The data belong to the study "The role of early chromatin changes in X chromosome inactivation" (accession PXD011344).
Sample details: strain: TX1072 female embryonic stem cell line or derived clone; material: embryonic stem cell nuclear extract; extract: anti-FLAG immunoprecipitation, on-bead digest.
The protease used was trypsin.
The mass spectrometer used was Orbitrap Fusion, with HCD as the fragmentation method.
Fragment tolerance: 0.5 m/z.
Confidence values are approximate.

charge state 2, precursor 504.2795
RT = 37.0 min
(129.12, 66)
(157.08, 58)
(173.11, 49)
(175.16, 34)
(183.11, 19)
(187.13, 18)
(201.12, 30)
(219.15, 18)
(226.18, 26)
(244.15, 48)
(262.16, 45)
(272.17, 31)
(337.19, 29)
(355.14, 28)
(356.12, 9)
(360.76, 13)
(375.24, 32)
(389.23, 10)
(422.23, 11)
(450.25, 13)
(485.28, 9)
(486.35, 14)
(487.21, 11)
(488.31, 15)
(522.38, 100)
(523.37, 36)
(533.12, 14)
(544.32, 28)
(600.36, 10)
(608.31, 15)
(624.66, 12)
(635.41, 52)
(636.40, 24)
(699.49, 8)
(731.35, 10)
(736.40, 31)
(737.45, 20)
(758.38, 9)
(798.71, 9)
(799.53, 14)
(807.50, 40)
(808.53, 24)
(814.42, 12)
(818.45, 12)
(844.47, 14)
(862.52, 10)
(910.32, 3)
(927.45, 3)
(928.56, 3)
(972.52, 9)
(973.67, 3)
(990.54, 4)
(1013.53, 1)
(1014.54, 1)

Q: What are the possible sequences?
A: EAATLFVTR, probability 99%

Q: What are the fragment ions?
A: y(1)-H2O+ (157.08) | a(2)+ (173.11) | y(1)+ (175.16) | b(2)-H2O+ (183.11) | b(2)+ (201.12) | a(3)+ (244.15) | b(3)+ (272.17) | b(4)-H2O+ (355.14) | b(4)-H2O+ iso1 (356.12) | y(3)+ (375.24) | b(5)+ (486.35) | y(4)+ (522.38) | y(4)+ iso1 (523.37) | y(5)+ (635.41) | y(5)+ iso1 (636.40) | y(6)+ (736.40) | y(7)+ (807.50) | y(7)+ iso1 (808.53)

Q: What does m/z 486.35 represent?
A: For m/z 486.35, the assignment is b(5)+: the first 5 residues (EAATL), charge 1+.

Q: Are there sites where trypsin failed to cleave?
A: Zero.

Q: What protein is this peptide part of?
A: NHS-like protein 2 (Nhsl2, B1AXH1), residues 436 to 444.